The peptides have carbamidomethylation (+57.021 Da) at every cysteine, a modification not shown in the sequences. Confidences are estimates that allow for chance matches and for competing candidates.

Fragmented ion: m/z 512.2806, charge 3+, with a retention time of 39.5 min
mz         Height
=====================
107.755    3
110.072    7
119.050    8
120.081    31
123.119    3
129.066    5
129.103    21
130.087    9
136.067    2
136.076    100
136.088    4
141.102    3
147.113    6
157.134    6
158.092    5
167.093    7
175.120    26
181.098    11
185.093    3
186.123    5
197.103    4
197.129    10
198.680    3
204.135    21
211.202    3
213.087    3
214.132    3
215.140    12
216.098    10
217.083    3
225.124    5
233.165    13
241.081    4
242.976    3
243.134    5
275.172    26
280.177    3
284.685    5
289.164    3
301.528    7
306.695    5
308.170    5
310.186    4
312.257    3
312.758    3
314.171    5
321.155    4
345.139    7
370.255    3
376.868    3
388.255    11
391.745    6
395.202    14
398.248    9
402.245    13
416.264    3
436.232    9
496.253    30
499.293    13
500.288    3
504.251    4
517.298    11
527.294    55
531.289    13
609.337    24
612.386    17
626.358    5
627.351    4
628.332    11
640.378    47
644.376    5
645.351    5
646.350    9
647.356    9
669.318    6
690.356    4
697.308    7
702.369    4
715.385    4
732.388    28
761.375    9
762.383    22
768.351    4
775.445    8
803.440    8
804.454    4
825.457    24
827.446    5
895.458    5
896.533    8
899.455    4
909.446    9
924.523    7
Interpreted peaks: 147.113 y1+, 204.135 y2+, 275.172 y3+, 388.255 y4+, 517.298 y5+, 645.351 y6+, 732.388 y7+, 895.458 y8+, 214.132 b2+, 398.248 b4+, 527.294 b5+, 640.378 b6+, 803.440 b7+, 129.103 y1-H2O+, 130.087 y1-NH3+, 186.123 y2-H2O+, 499.293 y5-H2O+, 627.351 y6-H2O+, 628.332 y6-NH3+, 496.253 y9-NH3++, 197.103 b2-NH3+, 310.186 b3-NH3+, 370.255 a4+, 612.386 a6+, 775.445 a7+, 129.066 internal AG, 215.140 internal EL-CO, 216.098 internal SQ, 225.124 internal EL-H2O, 243.134 internal EL, 314.171 internal LAE, 345.139 internal SQE, 136.076 imm. Y
Candidates: {"GRLAELYSQELAGK": 0.99}
Mods: none
Elemental formula: C67H111N19O22
Cleavages seen: 11 of 13
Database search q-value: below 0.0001
Neutral mass: 1533.820 Da
Stretches of unproven order: G1-R2, L3-A4
Looks chimeric with: INRLEAAGVITGYR [z=3] - 175.120 y1+, 395.202 y3+, 609.337 y5+, 626.358 b5+, 825.457 b8+, 924.523 b9+

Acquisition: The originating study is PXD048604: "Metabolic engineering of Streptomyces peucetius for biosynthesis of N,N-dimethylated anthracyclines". Organism: Streptomyces peucetius subsp. caesius. Peptides were generated by digestion with trypsin. The mass spectrometer used was Q Exactive HF, with HCD as the fragmentation method.